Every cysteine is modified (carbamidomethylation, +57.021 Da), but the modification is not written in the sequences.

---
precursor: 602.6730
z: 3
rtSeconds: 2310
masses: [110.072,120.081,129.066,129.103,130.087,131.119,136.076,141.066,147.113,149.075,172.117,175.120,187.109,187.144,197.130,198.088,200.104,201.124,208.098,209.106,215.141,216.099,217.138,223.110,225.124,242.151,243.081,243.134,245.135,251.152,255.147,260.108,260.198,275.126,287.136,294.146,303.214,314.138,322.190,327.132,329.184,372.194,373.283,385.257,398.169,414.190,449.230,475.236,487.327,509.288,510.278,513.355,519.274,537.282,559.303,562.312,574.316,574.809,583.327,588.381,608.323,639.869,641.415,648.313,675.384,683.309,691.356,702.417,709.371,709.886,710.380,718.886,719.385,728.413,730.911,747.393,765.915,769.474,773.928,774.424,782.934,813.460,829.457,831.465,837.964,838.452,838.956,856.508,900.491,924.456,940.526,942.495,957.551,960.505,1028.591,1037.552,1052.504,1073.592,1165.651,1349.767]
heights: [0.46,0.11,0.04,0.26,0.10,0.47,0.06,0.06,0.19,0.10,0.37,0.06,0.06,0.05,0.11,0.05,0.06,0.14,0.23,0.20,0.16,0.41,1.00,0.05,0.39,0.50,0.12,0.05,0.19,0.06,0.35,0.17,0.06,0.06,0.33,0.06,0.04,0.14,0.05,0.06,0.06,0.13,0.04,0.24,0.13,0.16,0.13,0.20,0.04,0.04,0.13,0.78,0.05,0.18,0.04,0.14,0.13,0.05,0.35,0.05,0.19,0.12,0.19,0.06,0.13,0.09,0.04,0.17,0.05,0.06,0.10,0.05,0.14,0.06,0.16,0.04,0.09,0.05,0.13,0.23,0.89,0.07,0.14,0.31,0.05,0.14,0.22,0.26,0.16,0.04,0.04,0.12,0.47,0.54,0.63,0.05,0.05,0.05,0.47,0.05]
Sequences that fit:
#1 LQSQALHATSQQPLRK: confident, 99%
PTMs: none | Chemical formula: C77H132N26O24 | Order not fixed by the main ion series: L1-Q2, P13-L14
Ion assignments: 782.934 = y14^2+, 513.355 = y4, 1028.591 = y9, 242.151 = b2, 1165.651 = y10, 957.551 = y8, 110.072 = immonium H, 216.099 = QS internal, 225.124 = b2-17, 583.327 = y10^2+, 287.136 = SQA internal, 856.508 = y7, 129.103 = y1-18, 774.424 = y14-17^2+, 838.956 = y15-17^2+ M+1, 209.106 = HA internal, 641.415 = y5, 147.113 = y1, 730.911 = y13-17^2+, 838.452 = y15-17^2+, 675.384 = y12^2+, 773.928 = y14-18^2+, 574.316 = y10-18^2+, 639.869 = y11^2+, 130.087 = y1-17, 200.104 = QA internal, 251.152 = LH internal, 329.184 = b3, 769.474 = y6, 1037.552 = b10, 837.964 = y15-18^2+, 1349.767 = y12, 519.274 = b10^2+, 198.088 = QS-18 internal, 574.809 = y10-17^2+, 322.190 = ALH internal, 303.214 = y2, 940.526 = y8-17

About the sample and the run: Sample source (organism): Homo sapiens. Tandem mass spectra were obtained by HCD.